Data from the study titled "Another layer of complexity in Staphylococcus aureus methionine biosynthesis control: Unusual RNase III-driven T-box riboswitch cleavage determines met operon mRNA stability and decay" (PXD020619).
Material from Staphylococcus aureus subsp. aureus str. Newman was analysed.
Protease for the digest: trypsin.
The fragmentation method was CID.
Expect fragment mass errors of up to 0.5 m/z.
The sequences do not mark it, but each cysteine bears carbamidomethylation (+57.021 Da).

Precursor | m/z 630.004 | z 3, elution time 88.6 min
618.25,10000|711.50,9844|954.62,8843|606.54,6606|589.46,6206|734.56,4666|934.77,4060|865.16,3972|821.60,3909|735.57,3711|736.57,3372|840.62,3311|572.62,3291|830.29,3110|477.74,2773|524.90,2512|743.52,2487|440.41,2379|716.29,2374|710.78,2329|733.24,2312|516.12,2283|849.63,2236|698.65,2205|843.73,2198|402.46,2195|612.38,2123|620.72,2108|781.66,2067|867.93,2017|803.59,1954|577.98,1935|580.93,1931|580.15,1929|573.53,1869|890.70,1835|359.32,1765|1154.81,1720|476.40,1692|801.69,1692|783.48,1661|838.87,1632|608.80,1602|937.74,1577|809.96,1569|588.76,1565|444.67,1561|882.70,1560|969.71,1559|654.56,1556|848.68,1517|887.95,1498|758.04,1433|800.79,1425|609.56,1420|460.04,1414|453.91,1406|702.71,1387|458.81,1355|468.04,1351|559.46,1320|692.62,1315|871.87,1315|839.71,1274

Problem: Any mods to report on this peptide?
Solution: Yes, the peptide bears a heavy SILAC label on K1 and a heavy SILAC label on K17.

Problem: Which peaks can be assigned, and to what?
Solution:
y4	440.41
b8(2+)	468.04
b4-17	476.40
b9-18(2+)	516.12
b9(2+)	524.90
y11(2+)	577.98
b10(2+)	589.46
b5	606.54
b11(2+)	618.25
y6	654.56
y13(2+)	698.65
y7	711.50
b6	734.56
b14(2+)	781.66
b7-18	803.59
b7	821.60
b15-18(2+)	830.29
y8	840.62
b8	934.77
y9	954.62
y11	1154.81

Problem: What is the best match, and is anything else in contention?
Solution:
1. K(+8)DQLLQSLNEGDVIDGK(+8), 0.99

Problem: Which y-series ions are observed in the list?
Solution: y4, y6, y7, y8, y9, y11 and y13.

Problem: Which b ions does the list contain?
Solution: b5, b6, b7, b8, b9, b10, b11 and b14.

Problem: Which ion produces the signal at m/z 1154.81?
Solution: Peak at m/z 1154.81, assigned y11: the last 11 residues (SLNEGDVIDGK), charge 1+.